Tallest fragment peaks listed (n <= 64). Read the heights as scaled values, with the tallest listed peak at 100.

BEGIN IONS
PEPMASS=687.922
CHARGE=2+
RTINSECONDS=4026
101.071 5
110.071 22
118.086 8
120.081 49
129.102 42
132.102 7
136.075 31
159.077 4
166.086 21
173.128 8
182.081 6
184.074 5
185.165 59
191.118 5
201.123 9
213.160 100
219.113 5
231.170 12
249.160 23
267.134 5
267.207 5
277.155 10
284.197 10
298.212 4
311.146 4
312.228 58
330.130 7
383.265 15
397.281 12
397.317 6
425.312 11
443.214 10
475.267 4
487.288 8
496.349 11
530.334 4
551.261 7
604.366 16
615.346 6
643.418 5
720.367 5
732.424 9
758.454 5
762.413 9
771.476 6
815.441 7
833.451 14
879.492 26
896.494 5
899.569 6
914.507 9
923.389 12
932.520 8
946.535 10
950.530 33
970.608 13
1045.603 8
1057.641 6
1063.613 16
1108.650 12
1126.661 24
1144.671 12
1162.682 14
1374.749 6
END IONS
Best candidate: IVVLAFQKASSIV
ID confidence: confident
Competing matches: nothing close
Modified residues: none; Matched intensity: 64%; Bond coverage: 11 of 12; Organism: Homo sapiens; Neutral mass: 1373.829 Da; Stretches of unproven order: I1-V2
Peak labels: 101.071 imm. Q, 118.086 y1, 120.081 imm. F, 159.077 int(AS), 173.128 int(SI-CO), 185.165 a2, 191.118 int(AF-CO), 201.123 int(SI), 213.160 b2, 219.113 int(AF), 231.170 y2, 284.197 int(VLA), 312.228 b3, 383.265 int(VVLA), 397.317 a4, 425.312 b4, 475.267 int(AFQK), 496.349 b5, 604.366 y6, 643.418 b6, 732.424 y7, 771.476 b7, 879.492 y8, 899.569 b8, 932.520 y9-H2O, 950.530 y9, 970.608 b9, 1045.603 y10-H2O, 1057.641 b10, 1063.613 y10, 1126.661 b11-H2O, 1144.671 b11, 1162.682 y11

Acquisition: Organisms in this study: Homo sapiens and Human immunodeficiency virus 1. Conditions of this sample: strain: CD4.221-C*12:02; material: B lymphoblastoid cells; treatment: HIV-1 NL4-3 PolV472A infection; genotype: virus Pol V472A mutant; time: 3 days post infection; extract: HLA class I peptides (W6/32 immunoprecipitation); fraction: even fraction pool. Digestion protocol: none (no protease). Spectrometer: Q Exactive HF.